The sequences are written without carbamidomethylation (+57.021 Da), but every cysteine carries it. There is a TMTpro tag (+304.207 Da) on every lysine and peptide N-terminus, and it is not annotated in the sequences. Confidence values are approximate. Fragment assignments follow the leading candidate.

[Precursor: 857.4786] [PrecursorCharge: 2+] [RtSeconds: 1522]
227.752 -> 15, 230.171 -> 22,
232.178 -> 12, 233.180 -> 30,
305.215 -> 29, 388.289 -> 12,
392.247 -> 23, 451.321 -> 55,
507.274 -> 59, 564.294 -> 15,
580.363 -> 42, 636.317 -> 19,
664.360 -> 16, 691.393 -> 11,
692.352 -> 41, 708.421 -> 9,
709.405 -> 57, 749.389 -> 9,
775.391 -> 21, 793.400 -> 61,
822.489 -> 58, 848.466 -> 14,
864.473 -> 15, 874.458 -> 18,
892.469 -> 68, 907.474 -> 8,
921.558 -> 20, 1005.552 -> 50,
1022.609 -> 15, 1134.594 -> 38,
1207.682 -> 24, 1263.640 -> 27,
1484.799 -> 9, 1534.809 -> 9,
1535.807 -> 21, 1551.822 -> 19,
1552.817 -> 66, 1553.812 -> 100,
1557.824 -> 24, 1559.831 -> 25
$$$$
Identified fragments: 451.321 is y1 +K, 580.363 is y2 +E, 708.421 is y3 +Q, 392.247 is b1 +S, 636.317 is b3 +ED, 907.474 is b6 +LGT, 1134.594 is b8 +VQ, 1263.640 is b9 +E, 691.393 is y3-NH3, 305.215 is whole tag
What it could be:
1. SEDLGTVQEK (90%)
2. SDELGTVQEK (5%)
Theoretical neutral mass: 1712.9442 Da
Precursor mass error: -0.9 ppm
Intensity explained: 22%
Backbone bonds with an ion: 6 of 9
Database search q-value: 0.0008
Organism: Homo sapiens
Precursor neutral mass: 1712.943 Da

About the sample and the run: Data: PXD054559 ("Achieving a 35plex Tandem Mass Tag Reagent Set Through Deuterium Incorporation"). Species: Homo sapiens. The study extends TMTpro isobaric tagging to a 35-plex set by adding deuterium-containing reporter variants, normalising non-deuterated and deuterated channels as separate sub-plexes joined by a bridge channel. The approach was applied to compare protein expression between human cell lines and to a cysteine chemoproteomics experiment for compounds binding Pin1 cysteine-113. Conditions of this sample: material: cells. Protease: trypsin. Tandem mass spectra were obtained by HCD.